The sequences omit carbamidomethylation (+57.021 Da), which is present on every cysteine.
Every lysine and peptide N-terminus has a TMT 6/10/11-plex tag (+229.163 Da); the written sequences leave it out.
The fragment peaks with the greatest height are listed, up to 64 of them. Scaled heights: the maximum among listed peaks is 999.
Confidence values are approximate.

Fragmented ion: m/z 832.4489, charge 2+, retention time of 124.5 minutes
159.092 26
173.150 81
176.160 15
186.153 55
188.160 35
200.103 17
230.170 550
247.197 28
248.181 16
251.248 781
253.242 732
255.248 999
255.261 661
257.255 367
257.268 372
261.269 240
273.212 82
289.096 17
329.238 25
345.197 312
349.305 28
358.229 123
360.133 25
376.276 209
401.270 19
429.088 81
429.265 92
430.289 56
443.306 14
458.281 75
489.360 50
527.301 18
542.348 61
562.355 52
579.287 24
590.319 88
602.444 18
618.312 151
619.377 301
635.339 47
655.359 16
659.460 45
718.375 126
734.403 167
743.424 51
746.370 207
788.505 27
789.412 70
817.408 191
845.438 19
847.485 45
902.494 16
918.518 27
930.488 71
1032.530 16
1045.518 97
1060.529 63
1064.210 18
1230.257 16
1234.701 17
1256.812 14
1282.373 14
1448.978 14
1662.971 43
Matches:
1. DLCQALN[+0.9840]GWK (confidence 99%)
Modified residues: deamidation on N7
Precursor error: +1.6 ppm
Explained intensity: 34%
Bonds covered: 9 of 9
From protein: Sorcin (A0A3Q2E6R1)
Protein positions: 41-50
Taxon: Cyprinodon variegatus
Order not shown by the fragments: none
Ions assigned: 159.092 is W immonium | 230.170 is cleaved tag | 345.197 is b1 | 360.133 is int CQA | 376.276 is y1 | 430.289 is a2 | 458.281 is b2 | 562.355 is y2 | 590.319 is a3 | 618.312 is b3 | 619.377 is y3 | 718.375 is a4 | 734.403 is y4 | 746.370 is b4 | 789.412 is a5 | 817.408 is b5 | 847.485 is y5 | 902.494 is a6 | 918.518 is y6 | 930.488 is b6 | 1045.518 is b7

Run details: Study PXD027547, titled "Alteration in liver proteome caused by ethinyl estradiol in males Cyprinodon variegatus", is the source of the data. The sample comes from Cyprinodon variegatus. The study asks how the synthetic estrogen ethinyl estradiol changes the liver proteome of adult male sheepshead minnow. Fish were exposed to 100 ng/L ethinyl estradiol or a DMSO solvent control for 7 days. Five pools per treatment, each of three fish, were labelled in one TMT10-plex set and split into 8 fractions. The sample: run type: fraction series; material: liver; sex: male; TMT mix: 5 ethinyl estradiol 100 ng/L pools and 5 solvent control (DMSO) pools; time: 7 days exposure. Digestion: trypsin. Acquisition instrument: LTQ Orbitrap Elite.